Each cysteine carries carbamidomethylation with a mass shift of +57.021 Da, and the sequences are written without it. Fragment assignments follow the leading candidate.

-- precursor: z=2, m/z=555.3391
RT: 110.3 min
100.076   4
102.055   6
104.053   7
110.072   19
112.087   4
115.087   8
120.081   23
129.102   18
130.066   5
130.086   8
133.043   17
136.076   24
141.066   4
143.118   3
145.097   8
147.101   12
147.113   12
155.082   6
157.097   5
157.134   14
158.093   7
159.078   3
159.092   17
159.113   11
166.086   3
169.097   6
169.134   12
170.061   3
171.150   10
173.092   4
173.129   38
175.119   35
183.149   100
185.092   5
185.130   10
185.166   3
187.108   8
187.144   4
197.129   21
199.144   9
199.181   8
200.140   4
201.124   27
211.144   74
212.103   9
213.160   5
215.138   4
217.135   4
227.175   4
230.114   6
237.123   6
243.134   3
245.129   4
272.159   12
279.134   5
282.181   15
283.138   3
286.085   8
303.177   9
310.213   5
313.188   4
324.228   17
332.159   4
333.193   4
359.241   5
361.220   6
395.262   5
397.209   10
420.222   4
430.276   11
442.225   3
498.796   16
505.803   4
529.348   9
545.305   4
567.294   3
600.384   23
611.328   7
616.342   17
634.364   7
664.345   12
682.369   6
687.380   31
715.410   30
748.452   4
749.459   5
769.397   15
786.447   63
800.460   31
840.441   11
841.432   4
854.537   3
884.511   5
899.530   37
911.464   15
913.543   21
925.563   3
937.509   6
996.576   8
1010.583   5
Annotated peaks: 183.149 [a2]; 211.144 [b2]; 786.447 [y8]; 899.530 [y9]; 175.119 [y1]; 715.410 [y7]; 600.384 [y6]; 324.228 [b3]; 498.796 [y10^2]; 282.181 [internal PLA]; 430.276 [y4]; 397.209 [internal PLAD]; 529.348 [y5]; 996.576 [y10]; 158.093 [y1-NH3]; 395.262 [b4]; 359.241 [y3]; 313.188 [internal AVAA]; 112.087 [imm(R-NH3)]
Interpretation: LPLADAVAAIR [near certain, 99%]
Modifications: none | Molecular formula: C50H88N14O14 | Theoretical neutral mass: 1108.6604 Da | Bond coverage: 9 of 10 | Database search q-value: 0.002

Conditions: The biological source of the sample is Chlamydomonas reinhardtii. Recorded for this sample: strain: 21gr (CC-1690, mt+); genotype: wild type; material: cilia. Proteins were digested with trypsin. Which instrument and fragmentation? Q Exactive HF and HCD.